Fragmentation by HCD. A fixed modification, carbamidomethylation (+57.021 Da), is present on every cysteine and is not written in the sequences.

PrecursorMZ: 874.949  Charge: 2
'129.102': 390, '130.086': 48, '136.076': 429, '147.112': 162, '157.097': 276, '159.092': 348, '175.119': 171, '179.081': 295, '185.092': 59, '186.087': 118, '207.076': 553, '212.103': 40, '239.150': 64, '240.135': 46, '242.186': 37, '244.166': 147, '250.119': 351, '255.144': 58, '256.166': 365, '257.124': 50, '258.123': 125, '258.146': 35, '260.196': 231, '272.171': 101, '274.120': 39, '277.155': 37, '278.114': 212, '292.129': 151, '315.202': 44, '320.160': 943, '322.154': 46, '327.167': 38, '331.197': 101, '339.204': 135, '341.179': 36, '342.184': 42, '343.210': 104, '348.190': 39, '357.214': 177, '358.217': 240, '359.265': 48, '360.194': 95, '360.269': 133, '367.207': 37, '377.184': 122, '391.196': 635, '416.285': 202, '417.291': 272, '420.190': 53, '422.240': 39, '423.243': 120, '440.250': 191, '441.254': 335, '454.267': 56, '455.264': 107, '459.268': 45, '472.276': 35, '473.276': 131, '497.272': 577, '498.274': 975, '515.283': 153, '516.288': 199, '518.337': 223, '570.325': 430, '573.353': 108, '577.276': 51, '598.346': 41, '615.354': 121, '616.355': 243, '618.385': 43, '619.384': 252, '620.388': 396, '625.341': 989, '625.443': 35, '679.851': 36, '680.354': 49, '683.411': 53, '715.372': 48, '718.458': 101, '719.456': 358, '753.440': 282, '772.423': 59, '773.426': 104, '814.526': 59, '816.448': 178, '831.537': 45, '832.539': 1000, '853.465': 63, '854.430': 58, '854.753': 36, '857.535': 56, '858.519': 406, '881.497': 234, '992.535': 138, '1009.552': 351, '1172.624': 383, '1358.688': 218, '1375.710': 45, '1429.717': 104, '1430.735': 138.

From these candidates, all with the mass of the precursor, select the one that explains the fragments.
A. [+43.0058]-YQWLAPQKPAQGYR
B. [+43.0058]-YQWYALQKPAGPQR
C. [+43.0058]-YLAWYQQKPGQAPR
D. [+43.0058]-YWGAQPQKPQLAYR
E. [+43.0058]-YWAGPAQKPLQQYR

[+43.0058]-YLAWYQQKPGQAPR (C). Matched b and y ions by option: 2 for A, 6 for B, 17 for C, 2 for D and 2 for E.

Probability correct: 0.99
Peak labels: Y immonium 136.076 | W immonium 159.092 | y(1) 175.119 | a(1) 179.081 | b(1) 207.076 | y(2)-17 255.144 | internal GQA 257.124 | y(2) 272.171 | b(2) 320.160 | y(3) 343.210 | b(3) 391.196 | internal YQQ 420.190 | y(8)(2+) 441.254 | b(4) 577.276 | y(6) 625.341 | y(11)(2+) 679.851 | y(11)(2+) 13C 680.354 | y(12)(2+) 715.372 | y(7) 753.440 | y(8) 881.497 | y(9)-17 992.535 | y(9) 1009.552 | y(10) 1172.624 | y(11) 1358.688 | y(12) 1429.717